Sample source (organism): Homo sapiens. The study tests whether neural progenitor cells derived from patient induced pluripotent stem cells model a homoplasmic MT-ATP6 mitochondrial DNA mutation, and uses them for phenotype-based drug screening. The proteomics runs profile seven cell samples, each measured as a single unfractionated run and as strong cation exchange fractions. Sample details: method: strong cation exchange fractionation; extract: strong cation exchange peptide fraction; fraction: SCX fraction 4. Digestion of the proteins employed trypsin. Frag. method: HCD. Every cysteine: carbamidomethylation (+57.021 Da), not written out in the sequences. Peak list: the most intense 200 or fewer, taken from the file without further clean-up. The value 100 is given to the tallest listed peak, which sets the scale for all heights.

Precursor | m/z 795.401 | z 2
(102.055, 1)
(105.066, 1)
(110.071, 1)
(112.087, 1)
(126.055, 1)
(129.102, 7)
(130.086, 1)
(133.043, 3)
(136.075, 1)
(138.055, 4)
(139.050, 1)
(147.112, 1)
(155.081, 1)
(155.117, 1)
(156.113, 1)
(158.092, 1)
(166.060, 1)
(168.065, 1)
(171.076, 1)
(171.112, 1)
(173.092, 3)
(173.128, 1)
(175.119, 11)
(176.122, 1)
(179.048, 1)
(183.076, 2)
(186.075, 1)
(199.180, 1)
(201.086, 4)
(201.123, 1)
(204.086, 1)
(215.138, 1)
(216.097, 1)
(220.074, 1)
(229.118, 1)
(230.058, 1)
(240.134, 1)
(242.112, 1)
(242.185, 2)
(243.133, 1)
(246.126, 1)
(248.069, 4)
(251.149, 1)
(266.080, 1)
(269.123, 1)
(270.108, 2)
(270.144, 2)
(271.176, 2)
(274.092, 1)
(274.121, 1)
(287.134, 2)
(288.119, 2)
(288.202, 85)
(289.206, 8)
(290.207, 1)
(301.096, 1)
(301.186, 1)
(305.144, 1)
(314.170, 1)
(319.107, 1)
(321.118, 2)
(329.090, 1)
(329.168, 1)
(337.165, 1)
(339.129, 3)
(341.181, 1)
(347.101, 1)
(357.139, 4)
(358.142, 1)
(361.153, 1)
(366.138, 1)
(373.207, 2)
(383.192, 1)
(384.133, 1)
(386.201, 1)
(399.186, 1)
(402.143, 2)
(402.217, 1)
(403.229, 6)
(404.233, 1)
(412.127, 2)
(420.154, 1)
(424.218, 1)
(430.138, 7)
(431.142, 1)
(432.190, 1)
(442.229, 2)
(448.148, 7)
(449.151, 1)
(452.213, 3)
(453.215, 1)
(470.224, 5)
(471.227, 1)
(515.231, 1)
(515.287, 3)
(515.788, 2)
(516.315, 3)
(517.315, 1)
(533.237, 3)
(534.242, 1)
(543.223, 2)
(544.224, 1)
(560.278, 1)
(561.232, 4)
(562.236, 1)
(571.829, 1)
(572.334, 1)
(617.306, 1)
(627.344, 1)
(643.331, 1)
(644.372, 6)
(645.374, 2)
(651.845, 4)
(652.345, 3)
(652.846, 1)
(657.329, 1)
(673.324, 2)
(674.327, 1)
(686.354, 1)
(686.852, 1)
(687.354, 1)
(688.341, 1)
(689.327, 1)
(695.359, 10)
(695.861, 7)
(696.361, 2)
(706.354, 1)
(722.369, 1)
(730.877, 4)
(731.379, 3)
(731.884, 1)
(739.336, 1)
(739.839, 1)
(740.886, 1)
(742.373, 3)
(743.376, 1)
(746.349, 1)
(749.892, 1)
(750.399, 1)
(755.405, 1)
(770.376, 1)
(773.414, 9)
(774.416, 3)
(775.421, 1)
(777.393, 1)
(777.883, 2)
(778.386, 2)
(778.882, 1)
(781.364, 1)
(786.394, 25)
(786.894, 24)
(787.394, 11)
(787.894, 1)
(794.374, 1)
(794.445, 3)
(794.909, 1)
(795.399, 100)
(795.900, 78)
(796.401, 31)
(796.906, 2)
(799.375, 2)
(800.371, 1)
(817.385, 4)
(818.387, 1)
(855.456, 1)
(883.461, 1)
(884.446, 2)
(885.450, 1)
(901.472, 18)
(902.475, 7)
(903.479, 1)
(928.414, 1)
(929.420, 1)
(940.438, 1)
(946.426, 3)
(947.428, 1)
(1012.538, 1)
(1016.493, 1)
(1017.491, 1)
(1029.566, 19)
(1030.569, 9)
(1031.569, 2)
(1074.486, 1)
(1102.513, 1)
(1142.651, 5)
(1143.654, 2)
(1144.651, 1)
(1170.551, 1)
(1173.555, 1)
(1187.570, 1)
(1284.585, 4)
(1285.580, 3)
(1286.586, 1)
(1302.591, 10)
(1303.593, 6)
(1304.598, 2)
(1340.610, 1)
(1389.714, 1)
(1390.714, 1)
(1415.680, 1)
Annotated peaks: 175.119: y1, 288.202: y2, 403.229: y3, 516.315: y4, 644.372: y5, 773.414: y6, 901.472: y7, 1029.566: y8, 515.287: y8²⁺, 1142.651: y9, 571.829: y9²⁺, 651.845: y10²⁺, 1389.714: y11, 695.359: y11²⁺, 730.877: y12²⁺, 201.086: b2, 288.119: b3, 448.148: b4, 561.232: b5, 689.327: b6, 817.385: b7, 946.426: b8, 1074.486: b9, 1187.570: b10, 1302.591: b11, 1415.680: b12, 158.092: y1-NH3, 271.176: y2-NH3, 386.201: y3-NH3, 627.344: y5-NH3, 755.405: y6-H2O, 883.461: y7-H2O, 884.446: y7-NH3, 1012.538: y8-NH3, 643.331: y10-NH3²⁺, 686.354: y11-H2O²⁺, 686.852: y11-NH3²⁺, 722.369: y12-NH3²⁺, 183.076: b2-H2O, 270.108: b3-H2O, 430.138: b4-H2O, 543.223: b5-H2O, 799.375: b7-H2O, 928.414: b8-H2O, 1170.551: b10-NH3, 1284.585: b11-H2O, 102.055: a1, 173.092: a2, 420.154: a4, 533.237: a5, 786.394: prec-H2O²⁺, 795.399: prec²⁺, 201.123: int(ID-CO), 220.074: int(SC-CO), 229.118: int(ID), 230.058: int(SC-H2O), 242.185: int(IK), 246.126: int(CI-CO), 248.069: int(SC), 274.121: int(CI), 301.096: int(ASC-H2O), 319.107: int(ASC), 361.153: int(SCI), 402.217: int(CIK), 432.190: int(ASCI), 112.087: immonium R-NH3, 133.043: immonium C(cam), 176.122: y1+i, 289.206: y2+i, 290.207: y2+2i, 404.233: y3+i, 431.142: b4-H2O+i, 449.151: b4+i, 515.788: y8²⁺+i, 517.315: y4+i, 534.242: a5+i, 544.224: b5-H2O+i, 562.236: b5+i, 572.334: y9²⁺+i, 645.374: y5+i, 652.345: y10²⁺+i, 652.846: y10²⁺+2i, 687.354: y11-NH3²⁺+i, 695.861: y11²⁺+i, 696.361: y11²⁺+2i, 731.379: y12²⁺+i, 731.884: y12²⁺+2i, 774.416: y6+i, 775.421: y6+2i, 786.894: prec-H2O²⁺+i, 787.394: prec-H2O²⁺+2i, 787.894: prec-H2O²⁺+3i, 795.900: prec²⁺+i, 796.401: prec²⁺+2i, 796.906: prec²⁺+3i, 800.371: b7-H2O+i, 818.387: b7+i, 885.450: y7-NH3+i, 902.475: y7+i, 903.479: y7+2i, 929.420: b8-H2O+i, 947.428: b8+i, 1030.569: y8+i, 1031.569: y8+2i, 1143.654: y9+i, 1144.651: y9+2i, 1285.580: b11-H2O+i, 1286.586: b11-H2O+2i, 1303.593: b11+i, 1304.598: b11+2i, 1390.714: y11+i
Sequence: EASCIKQEQIDIR [near certain, 99%]
PTMs: only the fixed ones
Chemical formula: C65H112N20O24S
Calculated mass: 1588.7879 Da
Share of listed intensity explained: 86%
Species: Homo sapiens
Measured neutral mass: 1588.787 Da